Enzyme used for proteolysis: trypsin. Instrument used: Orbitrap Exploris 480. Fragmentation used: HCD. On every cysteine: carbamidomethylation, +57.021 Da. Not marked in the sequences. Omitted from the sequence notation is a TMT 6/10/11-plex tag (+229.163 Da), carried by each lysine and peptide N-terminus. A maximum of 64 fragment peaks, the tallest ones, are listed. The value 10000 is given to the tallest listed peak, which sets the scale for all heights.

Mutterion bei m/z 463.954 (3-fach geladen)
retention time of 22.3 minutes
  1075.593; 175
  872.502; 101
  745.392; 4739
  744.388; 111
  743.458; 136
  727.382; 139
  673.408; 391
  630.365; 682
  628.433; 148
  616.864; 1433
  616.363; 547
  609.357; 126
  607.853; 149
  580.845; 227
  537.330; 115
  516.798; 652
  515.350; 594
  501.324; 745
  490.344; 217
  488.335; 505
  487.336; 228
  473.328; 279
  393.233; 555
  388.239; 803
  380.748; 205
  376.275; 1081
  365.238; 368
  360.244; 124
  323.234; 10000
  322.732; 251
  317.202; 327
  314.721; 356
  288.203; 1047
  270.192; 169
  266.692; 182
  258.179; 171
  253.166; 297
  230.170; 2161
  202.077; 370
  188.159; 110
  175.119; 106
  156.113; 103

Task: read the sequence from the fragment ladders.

Precursor record: m/z 463.954 | charge 3+ | neutral mass 1388.840 Da.

In the b series, reading runs from the N-terminus and begins at a proton (1.007):
b1 317.202: +316.195 = S with the terminal +229.16
b2 388.239: +71.037 = A
b3 501.324: +113.085 = L/I
b4 630.365: +129.041 = E
b5 745.392: +115.027 = D
Delta (MH+ - H2O - last b): 626.44 = a gap that this step does not resolve

Sequence with mass gaps: SALED{626.44}. I and L are not distinguished.

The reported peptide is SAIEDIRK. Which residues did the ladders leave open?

IRK[+229.1629] accounts for the 626.44 gap (calc. 626.443).
The peptide's calculated mass is 1388.839 Da.

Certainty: very strong
Peak labels:
ion	m/z
y3^2	323.234
b5	745.392
tag ion	230.170
y1	376.275
b2	388.239
b3	501.324
b4	630.365
y2-NH3	515.350
y3-NH3^2	314.721
b1	317.202
a3	473.328
y4^2	380.748
y2^2	266.692
y2-NH3^2	258.179
int(IR)	270.192
y3-NH3	628.433
b5-H2O	727.382
y4-NH3	743.458
a2	360.244
y7^2	537.330
y5-NH3	872.502